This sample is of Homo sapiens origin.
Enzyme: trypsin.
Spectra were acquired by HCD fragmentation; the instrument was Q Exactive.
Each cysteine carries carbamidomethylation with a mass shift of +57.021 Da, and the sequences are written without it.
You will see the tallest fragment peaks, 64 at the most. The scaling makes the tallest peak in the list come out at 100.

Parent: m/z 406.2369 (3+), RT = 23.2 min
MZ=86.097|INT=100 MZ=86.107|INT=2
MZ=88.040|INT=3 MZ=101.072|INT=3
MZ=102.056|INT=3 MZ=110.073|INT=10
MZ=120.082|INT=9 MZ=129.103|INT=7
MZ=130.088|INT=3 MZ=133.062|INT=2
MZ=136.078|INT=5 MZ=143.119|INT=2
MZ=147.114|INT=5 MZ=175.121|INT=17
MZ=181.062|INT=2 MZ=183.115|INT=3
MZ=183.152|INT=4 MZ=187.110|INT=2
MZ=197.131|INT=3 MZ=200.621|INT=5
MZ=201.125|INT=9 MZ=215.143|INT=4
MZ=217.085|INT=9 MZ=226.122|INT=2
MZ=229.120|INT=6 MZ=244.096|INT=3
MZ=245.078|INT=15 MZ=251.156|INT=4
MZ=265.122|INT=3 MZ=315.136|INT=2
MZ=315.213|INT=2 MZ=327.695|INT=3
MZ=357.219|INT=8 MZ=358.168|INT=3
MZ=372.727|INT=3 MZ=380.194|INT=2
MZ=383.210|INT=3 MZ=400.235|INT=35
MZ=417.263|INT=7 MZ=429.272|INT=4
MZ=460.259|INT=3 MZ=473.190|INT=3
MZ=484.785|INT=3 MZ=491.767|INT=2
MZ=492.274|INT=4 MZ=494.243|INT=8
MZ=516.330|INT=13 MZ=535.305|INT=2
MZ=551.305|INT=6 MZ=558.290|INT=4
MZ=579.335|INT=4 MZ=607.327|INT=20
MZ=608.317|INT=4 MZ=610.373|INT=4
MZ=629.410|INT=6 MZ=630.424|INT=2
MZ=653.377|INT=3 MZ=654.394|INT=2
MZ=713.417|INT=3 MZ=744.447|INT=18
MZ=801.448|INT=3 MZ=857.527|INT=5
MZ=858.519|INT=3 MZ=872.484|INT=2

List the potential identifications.
* LHENLPIPQR [probable, 95%]

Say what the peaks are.
175.12 -> y1, 400.24 -> y3, 200.62 -> y3++, 610.37 -> y5, 251.16 -> b2, 380.19 -> b3, 494.24 -> b4, 607.33 -> b5, 383.21 -> y3-NH3, 579.34 -> a5, 226.12 -> internal PQ, 244.10 -> internal EN, 86.10 -> imm L/I, 101.07 -> imm Q, 102.06 -> imm E, 110.07 -> imm H

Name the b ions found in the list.
b2, b3, b4 and b5.